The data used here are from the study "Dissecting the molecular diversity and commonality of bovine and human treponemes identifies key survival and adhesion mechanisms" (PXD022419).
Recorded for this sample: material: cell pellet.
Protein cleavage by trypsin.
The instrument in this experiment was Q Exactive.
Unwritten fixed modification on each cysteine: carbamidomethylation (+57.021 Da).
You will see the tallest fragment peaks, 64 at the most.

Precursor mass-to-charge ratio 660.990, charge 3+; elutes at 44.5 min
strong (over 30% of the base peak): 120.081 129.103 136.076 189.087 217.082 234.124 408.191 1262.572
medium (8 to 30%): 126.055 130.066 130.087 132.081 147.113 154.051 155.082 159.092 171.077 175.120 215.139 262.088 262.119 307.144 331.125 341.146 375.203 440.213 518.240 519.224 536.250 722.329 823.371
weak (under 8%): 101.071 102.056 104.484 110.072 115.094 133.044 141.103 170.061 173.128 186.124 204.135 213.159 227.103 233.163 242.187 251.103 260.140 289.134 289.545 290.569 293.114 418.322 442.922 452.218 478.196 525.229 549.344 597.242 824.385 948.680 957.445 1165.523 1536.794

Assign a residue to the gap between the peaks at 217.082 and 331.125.
Subtraction gives 114.043, which matches the residue mass of asparagine (N) (114.043).

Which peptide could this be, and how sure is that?
SENFIKPENVTWQTCK [firm, 99%]

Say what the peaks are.
147.11 (y1); 307.14 (y2); 408.19 (y3); 536.25 (y4); 722.33 (y5); 823.37 (y6); 1165.52 (y9); 217.08 (b2); 331.13 (b3); 478.20 (b4); 129.10 (y1-18); 130.09 (y1-17); 289.13 (y2-18); 518.24 (y4-18); 519.22 (y4-17); 189.09 (a2); 227.10 (int(PE)); 234.12 (int(NF-28)); 242.19 (int(IK)); 262.12 (int(NF)); 341.15 (int(PEN)); 375.20 (int(NFI)); 440.21 (int(PENV)); 101.07 (imm. Q); 102.06 (imm. E); 120.08 (imm. F); 133.04 (imm. C(cam)); 159.09 (imm. W)

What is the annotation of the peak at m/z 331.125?
m/z 331.125 = b3; the first 3 residues (SEN), charge 1+.

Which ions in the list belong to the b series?
b2, b3 and b4.